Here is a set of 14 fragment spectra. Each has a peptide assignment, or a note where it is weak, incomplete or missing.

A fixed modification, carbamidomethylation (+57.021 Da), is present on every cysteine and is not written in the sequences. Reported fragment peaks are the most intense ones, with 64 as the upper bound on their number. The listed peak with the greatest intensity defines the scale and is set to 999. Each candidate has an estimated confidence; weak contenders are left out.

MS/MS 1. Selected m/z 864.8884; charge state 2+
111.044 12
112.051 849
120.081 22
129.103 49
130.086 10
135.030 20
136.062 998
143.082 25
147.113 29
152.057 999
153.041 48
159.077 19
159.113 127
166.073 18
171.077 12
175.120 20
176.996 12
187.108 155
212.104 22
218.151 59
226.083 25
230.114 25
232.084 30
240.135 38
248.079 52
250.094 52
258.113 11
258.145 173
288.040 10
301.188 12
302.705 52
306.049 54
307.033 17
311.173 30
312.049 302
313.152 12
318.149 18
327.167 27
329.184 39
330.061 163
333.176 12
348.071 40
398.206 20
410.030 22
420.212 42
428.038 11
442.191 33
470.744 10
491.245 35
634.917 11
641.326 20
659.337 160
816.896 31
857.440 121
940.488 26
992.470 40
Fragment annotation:
147.113 → y1
218.151 → y2
333.176 → y3
420.212 → y4
491.245 → y5
659.337 → y7
857.440 → y9
187.108 → b2
258.145 → b3
329.184 → b4
129.103 → y1-H2O
130.086 → y1-NH3
641.326 → y7-H2O
940.488 → y10-H3PO4
470.744 → y10-H3PO4++
240.135 → b3-H2O
311.173 → b4-H2O
398.206 → b5-H2O
159.113 → a2
301.188 → a4
212.104 → int AAS-H2O
230.114 → int AAS
327.167 → int PAAS
442.191 → int PAASD
Rank 1: SVAASTSST[+79.9663]PTPAASDAK
P(correct): 80%
Next best: SVAASTSS[+79.9663]TPTPAASDAK (5%); SVAASTS[+79.9663]STPTPAASDAK (5%)
The peaks do not settle the modification site.
Observed mass: 1727.762 Da

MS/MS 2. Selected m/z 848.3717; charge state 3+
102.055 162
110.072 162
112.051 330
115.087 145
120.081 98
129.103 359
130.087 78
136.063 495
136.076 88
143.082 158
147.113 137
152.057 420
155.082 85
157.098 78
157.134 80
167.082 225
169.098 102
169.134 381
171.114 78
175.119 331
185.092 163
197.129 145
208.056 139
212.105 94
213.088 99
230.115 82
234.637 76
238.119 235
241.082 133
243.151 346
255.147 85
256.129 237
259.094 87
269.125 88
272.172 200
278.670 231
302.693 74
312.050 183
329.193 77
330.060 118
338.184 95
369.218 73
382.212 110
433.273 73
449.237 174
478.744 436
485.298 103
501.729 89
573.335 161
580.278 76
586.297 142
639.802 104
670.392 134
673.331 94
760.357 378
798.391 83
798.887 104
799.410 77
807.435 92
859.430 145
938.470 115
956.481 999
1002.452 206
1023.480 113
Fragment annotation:
147.113 → y1
449.237 → y5
586.297 → y6
673.331 → y7
760.357 → y8
859.430 → y9
956.481 → y10
478.744 → y10++
143.082 → b2
129.103 → y1-H2O
130.087 → y1-NH3
938.470 → y10-H2O
269.125 → b4-H2O
382.212 → b5-H2O
115.087 → a2
102.055 → imm. E
110.072 → imm. H
Rank 1: AAGSLS[+79.9663]EKEGEPS[+79.9663]ALPVSSHGGSTK
P(correct): 45%
Next best: AAGS[+79.9663]LSEKEGEPS[+79.9663]ALPVSSHGGSTK (20%); AAGS[+79.9663]LS[+79.9663]EKEGEPSALPVSSHGGSTK (20%)
The peaks do not settle the modification site.
Observed mass: 2542.093 Da

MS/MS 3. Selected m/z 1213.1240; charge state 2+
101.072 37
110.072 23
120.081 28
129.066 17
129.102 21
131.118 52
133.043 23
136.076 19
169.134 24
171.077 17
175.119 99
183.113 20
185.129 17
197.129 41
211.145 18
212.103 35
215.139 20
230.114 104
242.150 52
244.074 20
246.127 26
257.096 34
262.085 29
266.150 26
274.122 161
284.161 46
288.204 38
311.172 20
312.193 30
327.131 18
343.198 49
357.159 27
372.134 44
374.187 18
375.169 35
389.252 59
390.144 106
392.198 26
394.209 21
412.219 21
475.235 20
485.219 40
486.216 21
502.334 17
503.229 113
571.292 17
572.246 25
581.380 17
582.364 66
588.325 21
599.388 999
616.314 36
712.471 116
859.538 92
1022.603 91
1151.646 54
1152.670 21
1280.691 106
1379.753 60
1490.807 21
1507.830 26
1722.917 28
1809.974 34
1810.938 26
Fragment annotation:
175.119 → y1
288.204 → y2
389.252 → y3
502.334 → y4
599.388 → y5
712.471 → y6
859.538 → y7
1022.603 → y8
1151.646 → y9
1280.691 → y10
1379.753 → y11
1507.830 → y12
1722.917 → y14
274.122 → b2
375.169 → b3
503.229 → b4
616.314 → b5
581.380 → y5-H2O
582.364 → y5-NH3
1490.807 → y12-NH3
357.159 → b3-H2O
485.219 → b4-H2O
246.127 → a2
475.235 → a4
197.129 → int LT-H2O
211.145 → int IP
212.103 → int TQ-H2O
215.139 → int LT
230.114 → int TQ
242.150 → int QL
244.074 → int CT-H2O
262.085 → int CT
312.193 → int PLT
343.198 → int TQL
372.134 → int CTQ-H2O
390.144 → int CTQ
486.216 → int QVEE
101.072 → imm. Q
120.081 → imm. F
133.043 → imm. C(cam)
136.076 → imm. Y
Rank 1: ICTQLSSQQVEEYFIPLTIR
P(correct): 99%
Modifications: only the fixed ones
Monoisotopic mass: 2424.2359 Da
Precursor mass error: -1.0 ppm
Cleavages seen: 17 of 19
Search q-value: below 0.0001
Observed mass: 2424.233 Da

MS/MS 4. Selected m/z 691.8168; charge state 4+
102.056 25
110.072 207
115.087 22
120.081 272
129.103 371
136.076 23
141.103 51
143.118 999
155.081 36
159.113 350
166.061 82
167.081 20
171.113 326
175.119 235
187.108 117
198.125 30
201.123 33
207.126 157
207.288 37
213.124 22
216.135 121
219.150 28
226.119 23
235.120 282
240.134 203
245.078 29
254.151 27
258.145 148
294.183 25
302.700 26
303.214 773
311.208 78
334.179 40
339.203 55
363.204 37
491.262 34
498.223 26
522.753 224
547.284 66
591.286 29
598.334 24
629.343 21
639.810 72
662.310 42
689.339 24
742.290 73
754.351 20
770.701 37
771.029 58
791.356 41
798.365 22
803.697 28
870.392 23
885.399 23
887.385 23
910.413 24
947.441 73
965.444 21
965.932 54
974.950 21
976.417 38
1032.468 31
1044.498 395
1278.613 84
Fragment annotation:
175.119 → y1
303.214 → y2
547.284 → y4
662.310 → y5
791.356 → y6
947.441 → y8
1044.498 → y9
522.753 → y9++
591.286 → y10++
1278.613 → y11
639.810 → y11++
689.339 → y12++
171.113 → b2
258.145 → b3
910.413 → y16-H3PO4++
240.134 → b3-H2O
339.203 → b4-H2O
143.118 → a2
155.081 → int PG
159.113 → int SV-CO
187.108 → int SV
198.125 → int SK-H2O
201.123 → int LS
207.126 → int PH-CO
216.135 → int SK
235.120 → int PH
245.078 → int ED
254.151 → int PGV
334.179 → int SVF
363.204 → int FSK
491.262 → int FSKQ
498.223 → int PGVED
102.056 → imm. E
110.072 → imm. H
120.081 → imm. F
Rank 1: GLSVFSKQS[+79.9663]EDEVPHPGVEDEDKR
P(correct): 85%
Next best: GLSVFS[+79.9663]KQSEDEVPHPGVEDEDKR (15%)
The peaks do not settle the modification site.
Modifications: phosphorylation on S9
Monoisotopic mass: 2763.2389 Da
Precursor mass error: -0.3 ppm
Cleavages seen: 12 of 23
Observed mass: 2763.238 Da

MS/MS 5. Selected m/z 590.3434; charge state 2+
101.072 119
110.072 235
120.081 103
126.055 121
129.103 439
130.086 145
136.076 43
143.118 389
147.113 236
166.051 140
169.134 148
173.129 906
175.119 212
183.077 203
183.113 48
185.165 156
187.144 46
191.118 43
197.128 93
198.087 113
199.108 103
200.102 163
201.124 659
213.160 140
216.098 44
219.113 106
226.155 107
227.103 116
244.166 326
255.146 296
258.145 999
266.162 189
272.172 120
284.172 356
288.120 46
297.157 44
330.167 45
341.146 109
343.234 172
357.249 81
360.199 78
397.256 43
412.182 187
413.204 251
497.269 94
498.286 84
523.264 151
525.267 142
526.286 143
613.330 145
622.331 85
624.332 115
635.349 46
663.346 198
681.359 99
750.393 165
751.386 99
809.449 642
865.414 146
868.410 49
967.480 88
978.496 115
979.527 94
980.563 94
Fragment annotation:
147.113 → y1
284.172 → y2
397.256 → y3
613.330 → y5
809.449 → y7
201.124 → b2
258.145 → b3
129.103 → y1-H2O
130.086 → y1-NH3
266.162 → y2-H2O
183.113 → b2-H2O
173.129 → a2
330.167 → int SEI
413.204 → int PVSE
526.286 → int PVSEI
663.346 → int PVSEIH
110.072 → imm. H
Rank 1: SLGIPVSEIHK
P(correct): 99%
Modifications: none
Monoisotopic mass: 1178.6659 Da
Precursor mass error: +5.4 ppm
Cleavages seen: 7 of 10
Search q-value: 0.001
Observed mass: 1178.672 Da

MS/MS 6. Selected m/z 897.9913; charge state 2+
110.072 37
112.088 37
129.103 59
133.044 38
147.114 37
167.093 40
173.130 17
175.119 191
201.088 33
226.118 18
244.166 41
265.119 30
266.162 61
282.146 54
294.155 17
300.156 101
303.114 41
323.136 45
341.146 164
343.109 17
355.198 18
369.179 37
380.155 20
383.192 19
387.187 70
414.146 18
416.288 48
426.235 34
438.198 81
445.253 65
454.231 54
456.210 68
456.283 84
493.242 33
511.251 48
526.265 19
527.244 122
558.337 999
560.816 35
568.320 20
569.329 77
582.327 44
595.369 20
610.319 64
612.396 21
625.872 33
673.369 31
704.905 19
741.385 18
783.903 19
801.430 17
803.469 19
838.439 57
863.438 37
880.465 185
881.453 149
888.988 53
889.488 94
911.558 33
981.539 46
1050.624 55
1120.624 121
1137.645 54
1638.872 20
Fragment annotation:
175.119 → y1
612.396 → y5
911.558 → y8
456.283 → y8++
1137.645 → y10
569.329 → y10++
625.872 → y11++
704.905 → y13++
201.088 → b2
300.156 → b3
387.187 → b4
595.369 → y5-NH3
1120.624 → y10-NH3
560.816 → y10-NH3++
282.146 → b3-H2O
369.179 → b4-H2O
456.210 → b5-H2O
527.244 → b6-H2O
888.988 → prec-H2O++
889.488 → prec-NH3++
526.265 → int PEGNK
112.088 → imm. R-NH3
Rank 1: [+42.0106]-ASVSSALPEGNKPALRR
P(correct): 99%
Modifications: acetylation on the N-terminus
Monoisotopic mass: 1793.9748 Da
Precursor mass error: -3.8 ppm
Cleavages seen: 8 of 16
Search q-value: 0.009
Observed mass: 1793.968 Da

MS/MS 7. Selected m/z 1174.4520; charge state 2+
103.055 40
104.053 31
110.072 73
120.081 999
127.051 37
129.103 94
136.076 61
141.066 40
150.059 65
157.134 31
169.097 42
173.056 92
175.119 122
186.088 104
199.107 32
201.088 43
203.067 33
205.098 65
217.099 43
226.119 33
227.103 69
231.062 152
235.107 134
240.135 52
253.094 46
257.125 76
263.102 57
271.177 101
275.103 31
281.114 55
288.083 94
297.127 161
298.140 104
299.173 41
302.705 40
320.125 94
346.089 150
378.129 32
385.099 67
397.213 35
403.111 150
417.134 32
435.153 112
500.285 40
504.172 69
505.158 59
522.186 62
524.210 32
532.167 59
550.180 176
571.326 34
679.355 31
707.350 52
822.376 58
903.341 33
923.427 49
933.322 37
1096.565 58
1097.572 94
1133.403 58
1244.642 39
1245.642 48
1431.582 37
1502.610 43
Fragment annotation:
150.059 → y1
297.127 → y2
186.088 → b3
299.173 → b4
707.350 → b8
822.376 → b9
923.427 → b10
1431.582 → b14
1502.610 → b15
271.177 → a4
679.355 → a8
288.083 → int GDD
320.125 → int FGD
346.089 → int DDD
378.129 → int DDF
403.111 → int GDDD
435.153 → int FGDD
104.053 → imm. M
110.072 → imm. H
120.081 → imm. F
136.076 → imm. Y
Rank 1: GGAIAEAHDTYDDDAFGDDDFM
P(correct): 90%
Modifications: none
Monoisotopic mass: 2346.8859 Da
Precursor mass error: +1.5 ppm
Cleavages seen: 9 of 21
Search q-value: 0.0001
Observed mass: 2346.889 Da

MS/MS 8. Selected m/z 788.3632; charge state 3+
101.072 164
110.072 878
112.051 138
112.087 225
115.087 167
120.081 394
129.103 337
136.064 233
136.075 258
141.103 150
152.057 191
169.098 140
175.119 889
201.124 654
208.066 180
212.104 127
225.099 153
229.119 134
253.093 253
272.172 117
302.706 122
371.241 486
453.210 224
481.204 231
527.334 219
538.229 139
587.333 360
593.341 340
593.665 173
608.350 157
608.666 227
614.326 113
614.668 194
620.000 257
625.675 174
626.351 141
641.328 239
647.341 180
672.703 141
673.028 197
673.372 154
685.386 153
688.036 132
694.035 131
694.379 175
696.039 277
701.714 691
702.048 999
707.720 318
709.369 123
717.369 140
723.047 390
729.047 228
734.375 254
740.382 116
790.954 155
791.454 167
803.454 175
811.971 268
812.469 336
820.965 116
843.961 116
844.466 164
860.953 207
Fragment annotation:
175.119 → y1
371.241 → y3
229.119 → b2
481.204 → b4
538.229 → b5
608.350 → y6-H3PO4
641.328 → y11-H3PO4++
734.375 → y13-H3PO4++
201.124 → a2
453.210 → a4
110.072 → imm. H
112.087 → imm. R-NH3
Rank 1: DIDHGM[+15.9949]ISVRPPS[+79.9663]RPAS[+79.9663]PVR
P(correct): 65%
Next best: DIDHGM[+15.9949]IS[+79.9663]VRPPSRPAS[+79.9663]PVR (25%)
The peaks do not settle the modification site.
Observed mass: 2362.068 Da

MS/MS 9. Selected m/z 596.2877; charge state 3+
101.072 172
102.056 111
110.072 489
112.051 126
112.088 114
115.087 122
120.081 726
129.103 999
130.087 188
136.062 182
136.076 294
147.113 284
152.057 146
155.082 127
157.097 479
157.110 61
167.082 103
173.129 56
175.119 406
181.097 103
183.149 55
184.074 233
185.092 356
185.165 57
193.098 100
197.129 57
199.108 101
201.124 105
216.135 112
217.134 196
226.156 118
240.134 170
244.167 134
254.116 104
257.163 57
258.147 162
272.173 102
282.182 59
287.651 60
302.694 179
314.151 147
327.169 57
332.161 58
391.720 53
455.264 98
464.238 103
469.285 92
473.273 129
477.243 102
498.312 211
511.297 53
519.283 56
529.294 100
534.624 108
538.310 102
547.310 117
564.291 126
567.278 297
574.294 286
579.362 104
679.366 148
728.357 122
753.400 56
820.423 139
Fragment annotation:
147.113 → y1
473.273 → y4
820.423 → y7
728.357 → y12++
567.278 → y14+++
185.092 → b2
332.161 → b3
129.103 → y1-H2O
130.087 → y1-NH3
257.163 → y2-H2O
258.147 → y2-NH3
455.264 → y4-H2O
679.366 → y12-H3PO4++
167.082 → b2-H2O
314.151 → b3-H2O
391.720 → b7-H2O++
157.097 → a2
327.169 → int PTQ
101.072 → imm. Q
112.088 → imm. R-NH3
120.081 → imm. F
136.076 → imm. Y
Rank 1: SPFSKPRS[+79.9663]PYSPTQK
P(correct): 50%
Next best: SPFS[+79.9663]KPRSPYSPTQK (20%); SPFSKPRSPYS[+79.9663]PTQK (20%)
The peaks do not settle the modification site.
Observed mass: 1785.841 Da

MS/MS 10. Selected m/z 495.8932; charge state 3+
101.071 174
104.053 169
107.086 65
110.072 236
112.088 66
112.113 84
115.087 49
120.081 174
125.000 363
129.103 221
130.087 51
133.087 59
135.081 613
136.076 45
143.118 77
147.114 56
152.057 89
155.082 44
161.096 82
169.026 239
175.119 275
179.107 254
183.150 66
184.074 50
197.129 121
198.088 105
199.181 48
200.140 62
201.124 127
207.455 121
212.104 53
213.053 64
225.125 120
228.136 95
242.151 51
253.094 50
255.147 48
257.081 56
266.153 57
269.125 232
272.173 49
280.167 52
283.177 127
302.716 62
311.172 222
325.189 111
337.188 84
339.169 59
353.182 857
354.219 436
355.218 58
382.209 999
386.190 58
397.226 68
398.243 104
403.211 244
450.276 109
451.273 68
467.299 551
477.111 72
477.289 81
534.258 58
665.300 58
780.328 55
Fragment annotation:
175.119 → y1
534.258 → y4
665.300 → y5
780.328 → y6
386.190 → y3-NH3
398.243 → b4-H3PO4
104.053 → imm. M
112.088 → imm. R-NH3
Rank 1: KSS[+79.9663]LPIDMMPMR
P(correct): 50%
Next best: KS[+79.9663]SLPIDMMPMR (40%)
The peaks do not settle the modification site.
Observed mass: 1484.658 Da

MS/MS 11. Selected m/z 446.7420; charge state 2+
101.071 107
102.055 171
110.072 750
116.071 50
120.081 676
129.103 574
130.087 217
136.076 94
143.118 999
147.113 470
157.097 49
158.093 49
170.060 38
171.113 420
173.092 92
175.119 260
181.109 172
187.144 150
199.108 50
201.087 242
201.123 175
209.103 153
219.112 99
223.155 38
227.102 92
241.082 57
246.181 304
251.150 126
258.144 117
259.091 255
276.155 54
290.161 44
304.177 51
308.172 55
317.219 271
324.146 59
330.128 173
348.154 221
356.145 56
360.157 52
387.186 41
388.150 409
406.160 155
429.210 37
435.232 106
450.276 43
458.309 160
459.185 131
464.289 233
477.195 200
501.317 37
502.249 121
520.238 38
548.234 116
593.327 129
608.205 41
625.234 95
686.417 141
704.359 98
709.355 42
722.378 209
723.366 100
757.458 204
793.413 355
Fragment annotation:
147.113 → y1
246.181 → y2
317.219 → y3
464.289 → y4
593.327 → y5
722.378 → y6
793.413 → y7
171.113 → b2
129.103 → y1-H2O
130.087 → y1-NH3
704.359 → y6-H2O
143.118 → a2
330.128 → int AEE
348.154 → int EFA
388.150 → int EEF-H2O
406.160 → int EEF
477.195 → int AEEF
102.055 → imm. E
120.081 → imm. F
Rank 1: VAEEFAVK
P(correct): 99%
Modifications: none
Monoisotopic mass: 891.4702 Da
Precursor mass error: -0.8 ppm
Cleavages seen: 7 of 7
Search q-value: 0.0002
Observed mass: 891.469 Da

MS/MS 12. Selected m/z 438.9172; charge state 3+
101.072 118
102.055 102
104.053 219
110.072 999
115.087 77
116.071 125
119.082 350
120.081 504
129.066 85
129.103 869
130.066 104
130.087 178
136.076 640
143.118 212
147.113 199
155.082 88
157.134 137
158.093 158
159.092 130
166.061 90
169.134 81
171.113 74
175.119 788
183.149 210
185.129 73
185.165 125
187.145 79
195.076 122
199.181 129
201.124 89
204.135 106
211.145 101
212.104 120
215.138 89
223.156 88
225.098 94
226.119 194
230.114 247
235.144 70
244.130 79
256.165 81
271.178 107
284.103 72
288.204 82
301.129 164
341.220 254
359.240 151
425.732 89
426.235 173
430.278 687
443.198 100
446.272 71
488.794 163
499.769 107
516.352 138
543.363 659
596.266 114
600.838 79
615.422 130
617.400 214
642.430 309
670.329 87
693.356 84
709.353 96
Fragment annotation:
175.119 → y1
288.204 → y2
359.240 → y3
430.278 → y4
543.363 → y5
642.430 → y6
230.114 → b2
158.093 → y1-NH3
271.178 → y2-NH3
212.104 → b2-H2O
256.165 → int IAA
101.072 → imm. Q
102.055 → imm. E
Rank 1: TQEADKVIAALR
P(correct): 99%
Modifications: none
Monoisotopic mass: 1313.7303 Da
Precursor mass error: -0.4 ppm
Cleavages seen: 7 of 11
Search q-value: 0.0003
Observed mass: 1313.730 Da

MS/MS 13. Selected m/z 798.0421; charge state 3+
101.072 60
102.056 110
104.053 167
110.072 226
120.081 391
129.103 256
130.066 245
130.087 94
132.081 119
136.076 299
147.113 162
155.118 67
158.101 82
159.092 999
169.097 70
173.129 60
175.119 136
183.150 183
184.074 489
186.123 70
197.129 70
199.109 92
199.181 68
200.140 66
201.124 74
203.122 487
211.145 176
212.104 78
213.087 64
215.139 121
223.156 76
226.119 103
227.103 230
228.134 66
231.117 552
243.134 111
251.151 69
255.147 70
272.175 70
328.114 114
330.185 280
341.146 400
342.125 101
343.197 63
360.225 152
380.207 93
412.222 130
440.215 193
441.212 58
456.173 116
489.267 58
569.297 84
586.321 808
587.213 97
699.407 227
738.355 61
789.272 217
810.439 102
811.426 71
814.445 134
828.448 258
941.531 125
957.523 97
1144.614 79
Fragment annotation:
147.113 → y1
360.225 → y3
489.267 → y4
586.321 → y5
699.407 → y6
828.448 → y7
941.531 → y8
231.117 → b2
330.185 → b3
129.103 → y1-H2O
130.087 → y1-NH3
343.197 → y3-NH3
569.297 → y5-NH3
810.439 → y7-H2O
811.426 → y7-NH3
203.122 → a2
183.150 → int LP-CO
199.109 → int PE-CO
211.145 → int LP
215.139 → int LE-CO
227.103 → int PE
243.134 → int LE
341.146 → int PEN
440.215 → int PENV
456.173 → int PEDN
587.213 → int PEDNM
102.056 → imm. E
104.053 → imm. M
120.081 → imm. F
159.092 → imm. W
Rank 1: MVVFPEDNMSDWLELPENVK
P(correct): 90%
Modifications: none
Monoisotopic mass: 2391.1127 Da
Precursor mass error: -3.4 ppm
Cleavages seen: 9 of 19
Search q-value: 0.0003
Observed mass: 2391.104 Da

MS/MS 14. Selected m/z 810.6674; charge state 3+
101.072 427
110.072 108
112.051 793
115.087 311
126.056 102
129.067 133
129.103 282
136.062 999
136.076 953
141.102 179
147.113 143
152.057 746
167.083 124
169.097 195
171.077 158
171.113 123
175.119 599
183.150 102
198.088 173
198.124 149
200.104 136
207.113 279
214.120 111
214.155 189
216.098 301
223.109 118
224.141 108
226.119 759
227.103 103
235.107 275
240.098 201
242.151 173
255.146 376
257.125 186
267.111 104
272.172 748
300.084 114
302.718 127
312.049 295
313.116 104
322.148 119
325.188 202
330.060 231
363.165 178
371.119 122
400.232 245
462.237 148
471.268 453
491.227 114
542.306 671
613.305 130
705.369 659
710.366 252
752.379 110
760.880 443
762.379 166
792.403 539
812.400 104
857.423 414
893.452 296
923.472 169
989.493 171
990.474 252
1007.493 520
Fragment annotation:
175.119 → y1
272.172 → y2
400.232 → y3
471.268 → y4
542.306 → y5
705.369 → y6
792.403 → y7
893.452 → y8
1007.493 → y9
235.107 → b2
363.165 → b3
491.227 → b4
255.146 → y2-NH3
989.493 → y9-H2O
990.474 → y9-NH3
207.113 → a2
171.113 → int AV
198.088 → int QS-H2O
198.124 → int QP-CO
200.104 → int AQ
214.120 → int VN
216.098 → int QS
226.119 → int QP
257.125 → int QQ
101.072 → imm. Q
136.076 → imm. Y
Rank 1: YAQQSDYDS[+79.9663]DAVNTSYAAQPR
P(correct): 50%
Next best: YAQQS[+79.9663]DYDSDAVNTSYAAQPR (35%); YAQQSDY[+79.9663]DSDAVNTSYAAQPR (10%)
The peaks do not settle the modification site.
Observed mass: 2428.980 Da

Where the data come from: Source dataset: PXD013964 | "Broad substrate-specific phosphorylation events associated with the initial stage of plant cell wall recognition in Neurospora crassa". The analysed material came from Neurospora crassa. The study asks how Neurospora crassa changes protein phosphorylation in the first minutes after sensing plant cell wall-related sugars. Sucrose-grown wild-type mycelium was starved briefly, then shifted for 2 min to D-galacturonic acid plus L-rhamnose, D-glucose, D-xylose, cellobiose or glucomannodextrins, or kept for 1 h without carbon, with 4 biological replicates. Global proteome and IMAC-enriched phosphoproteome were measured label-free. Proteolysis: trypsin. The data come from Q Exactive.